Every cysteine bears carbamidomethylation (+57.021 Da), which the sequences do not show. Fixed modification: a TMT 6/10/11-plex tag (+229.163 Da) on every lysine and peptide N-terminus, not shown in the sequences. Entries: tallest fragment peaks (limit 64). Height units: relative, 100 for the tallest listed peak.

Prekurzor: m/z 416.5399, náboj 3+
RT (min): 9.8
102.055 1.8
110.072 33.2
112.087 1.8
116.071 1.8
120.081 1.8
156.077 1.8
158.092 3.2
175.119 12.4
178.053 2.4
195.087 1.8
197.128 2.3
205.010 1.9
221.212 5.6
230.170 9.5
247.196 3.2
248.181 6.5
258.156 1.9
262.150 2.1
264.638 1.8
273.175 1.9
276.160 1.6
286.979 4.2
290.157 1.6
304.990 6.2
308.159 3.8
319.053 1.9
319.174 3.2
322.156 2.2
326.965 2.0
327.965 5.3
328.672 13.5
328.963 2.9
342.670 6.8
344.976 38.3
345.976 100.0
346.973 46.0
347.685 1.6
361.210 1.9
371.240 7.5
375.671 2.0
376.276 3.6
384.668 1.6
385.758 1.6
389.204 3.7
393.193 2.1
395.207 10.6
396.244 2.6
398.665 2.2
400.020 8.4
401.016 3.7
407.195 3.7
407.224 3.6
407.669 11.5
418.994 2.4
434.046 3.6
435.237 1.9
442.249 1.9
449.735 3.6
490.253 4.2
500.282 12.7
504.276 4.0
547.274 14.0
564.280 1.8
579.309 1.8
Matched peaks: y1 at 175.119 | y2 at 322.156 | y3 at 435.237 | y4 at 564.280 | b1 at 361.210 | b2 at 490.253 | b3 at 547.274 | b4 2+ at 342.670 | b5 2+ at 407.195 | y1-NH3 at 158.092 | y2-CH4SO at 258.156 | y3-CH4SO at 371.240 | y4-CH4SO at 500.282 | precursor-CH4SO 3+ at 395.207 | imm E at 102.055 | imm H at 110.072 | imm R-NH3 at 112.087 | intact tag at 230.170
Sequence: MEGHEIM[Oxidation]R (firm)
Calculated monoisotopic mass: 1246.6001 Da
Mass error: -1.8 ppm
Backbone bonds with an ion: 7 of 7
From protein: Serine/threonine-protein phosphatase (DQK91_09485, A0A6P1ZGJ1)
Species: Oceanidesulfovibrio marinus
Observed mass: 1246.598 Da
Residues the ladder does not order: none

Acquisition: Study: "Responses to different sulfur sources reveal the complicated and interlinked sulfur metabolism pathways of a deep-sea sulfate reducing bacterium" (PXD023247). Species of origin: Oceanidesulfovibrio marinus. The sample: run type: fraction series; strain: CS1; material: cells. The digest was prepared with trypsin. The fragmentation method was HCD, and the measurements were made on Q Exactive Plus.